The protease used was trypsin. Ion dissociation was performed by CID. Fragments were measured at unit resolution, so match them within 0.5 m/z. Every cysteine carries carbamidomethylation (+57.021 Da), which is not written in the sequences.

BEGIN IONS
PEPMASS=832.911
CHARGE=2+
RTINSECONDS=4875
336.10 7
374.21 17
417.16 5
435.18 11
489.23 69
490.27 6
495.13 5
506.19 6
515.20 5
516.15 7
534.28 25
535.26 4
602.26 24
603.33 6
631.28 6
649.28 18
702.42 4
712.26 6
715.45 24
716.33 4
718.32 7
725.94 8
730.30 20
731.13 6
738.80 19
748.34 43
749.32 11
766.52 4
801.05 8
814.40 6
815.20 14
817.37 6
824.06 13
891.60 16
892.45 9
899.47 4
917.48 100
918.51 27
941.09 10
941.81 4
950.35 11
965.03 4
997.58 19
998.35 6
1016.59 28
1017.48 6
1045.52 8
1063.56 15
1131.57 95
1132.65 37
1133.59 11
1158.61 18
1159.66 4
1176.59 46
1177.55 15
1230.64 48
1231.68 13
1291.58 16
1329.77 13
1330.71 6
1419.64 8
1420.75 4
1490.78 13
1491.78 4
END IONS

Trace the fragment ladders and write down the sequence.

A neutral mass of 1663.807 Da follows from the precursor at m/z 832.911 with charge 2+.

y fragments, read from the C-terminus, starting with one water and one proton (19.018):
y 374.21: +355.19 = a stretch of undetermined residues
y 489.23: +115.02 = D
y 602.26: +113.03 = L/I
y 715.45: +113.19 = L/I
y 917.48: +202.03 = a gap (could be A + M, or D + S, or T + T, in either order)
y 1016.59: +99.11 = V
y 1131.57: +114.98 = D
y 1230.64: +99.07 = V
y 1329.77: +99.13 = V
Spacing between the final y ion and MH+: 335.04 = a stretch of undetermined residues

b ladder (N-terminus first), start = proton (1.007):
b 336.10: +335.09 = a stretch of undetermined residues
b 435.18: +99.08 = V
b 534.28: +99.10 = V
b 649.28: +115.00 = D
b 748.34: +99.06 = V
b 950.35: +202.01 = a gap (could be A + M, or D + S, or T + T, in either order)
b 1063.56: +113.21 = L/I
b 1176.59: +113.03 = L/I
b 1291.58: +114.99 = D
b 1419.64: +128.06 = K/Q
b 1490.78: +71.14 = A
Last b -> MH+ - H2O (whole peptide): 156.02 = R

Result: <gap 335.09>VVDV<gap 202.01>LLD(K/Q)AR, incomplete where a mass is shown. Leu and Ile weigh the same, so both are written L.

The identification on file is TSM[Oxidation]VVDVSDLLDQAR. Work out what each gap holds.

TSM[Oxidation] accounts for the 335.09 gap (calc. 335.115).
SD accounts for the 202.01 gap (calc. 202.059).
The peptide's calculated mass is 1663.809 Da.

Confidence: 99%
Matched peaks: y3 (374.21) | y4 (489.23) | y5 (602.26) | y6 (715.45) | y8 (917.48) | y9 (1016.59) | y10 (1131.57) | y11 (1230.64) | y12 (1329.77) | y13 2+ (738.80) | b3 (336.10) | b4 (435.18) | b5 (534.28) | b6 (649.28) | b7 (748.34) | b9 (950.35) | b10 (1063.56) | b11 (1176.59) | b12 (1291.58) | b13 (1419.64) | b14 (1490.78) | y8-H2O (899.47) | b4-H2O (417.16) | b5-H2O (516.15) | b6-H2O (631.28) | b7-H2O (730.30) | b8-H2O (817.37) | b10-H2O (1045.52) | b11-H2O (1158.61) | a5 (506.19) | precursor-H2O 2+ (824.06) | y4 iso1 (490.27) | b5 iso1 (535.26) | y5 iso1 (603.33) | y6 iso1 (716.33) | b7-H2O iso1 (731.13) | b7 iso1 (749.32) | y8 iso1 (918.51) | y9 iso1 (1017.48) | y10 iso1 (1132.65) | b11-H2O iso1 (1159.66) | b11 iso1 (1177.55) | y11 iso1 (1231.68) | y12 iso1 (1330.71) | b13 iso1 (1420.75) | b14 iso1 (1491.78)